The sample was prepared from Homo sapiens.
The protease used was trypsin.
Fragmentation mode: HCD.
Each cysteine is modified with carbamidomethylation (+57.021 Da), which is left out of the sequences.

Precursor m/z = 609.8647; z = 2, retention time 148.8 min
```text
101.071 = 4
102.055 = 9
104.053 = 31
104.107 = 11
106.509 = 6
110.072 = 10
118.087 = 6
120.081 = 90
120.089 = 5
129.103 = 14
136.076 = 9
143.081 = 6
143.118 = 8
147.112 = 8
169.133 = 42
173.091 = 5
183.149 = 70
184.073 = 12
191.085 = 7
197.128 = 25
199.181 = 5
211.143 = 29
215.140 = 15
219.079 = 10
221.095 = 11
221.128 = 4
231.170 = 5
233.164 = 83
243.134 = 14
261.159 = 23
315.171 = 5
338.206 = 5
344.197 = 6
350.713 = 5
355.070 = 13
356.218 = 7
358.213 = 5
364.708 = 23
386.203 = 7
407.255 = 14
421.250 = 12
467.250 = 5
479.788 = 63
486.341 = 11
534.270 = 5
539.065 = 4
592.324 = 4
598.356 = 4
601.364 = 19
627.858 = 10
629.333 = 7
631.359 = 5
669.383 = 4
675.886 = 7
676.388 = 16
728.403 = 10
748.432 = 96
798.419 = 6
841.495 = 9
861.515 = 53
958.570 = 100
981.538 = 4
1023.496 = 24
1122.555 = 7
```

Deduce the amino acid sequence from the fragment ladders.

The precursor appears at m/z 609.8647 with charge 2+; its neutral mass is 1217.715 Da.

y series, C-terminal end first, starting from the mass of water plus a proton (19.018):
y1 118.087: +99.069 = V
y2 231.170: +113.083 = L/I
y4 486.341: +255.171 = a mass that would fit R + V
y5 601.364: +115.023 = D
y6 748.432: +147.068 = F
y7 861.515: +113.083 = L/I
y8 958.570: +97.055 = P
The last y ion falls 260.15 short of MH+, which corresponds to a mass that would fit F + L/I

b-ion ladder, read starting at the N-terminus, from a single proton (1.007):
b2 261.159: +260.152 = a mass that would fit F + L/I
b3 358.213: +97.054 = P

Putting the steps together: [260.152 Da]PLFD[255.171 Da]LV. This is not a full sequence. Mass does not tell L from I, so L stands for either.

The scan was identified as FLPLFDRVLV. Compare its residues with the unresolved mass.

260.152 Da is FL, whose residues add up to 260.152.
255.171 Da is RV, whose residues add up to 255.170.
Peptide mass: 1217.717 Da (calculated).

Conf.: very high
Interpreted peaks:
  118.087 y1
  120.081 imm. F
  183.149 int LP-CO
  211.143 int LP
  231.170 y2
  233.164 a2
  261.159 b2
  358.213 b3
  479.788 y8 2+
  486.341 y4
  601.364 y5
  728.403 int PLFDRV
  748.432 y6
  861.515 y7
  958.570 y8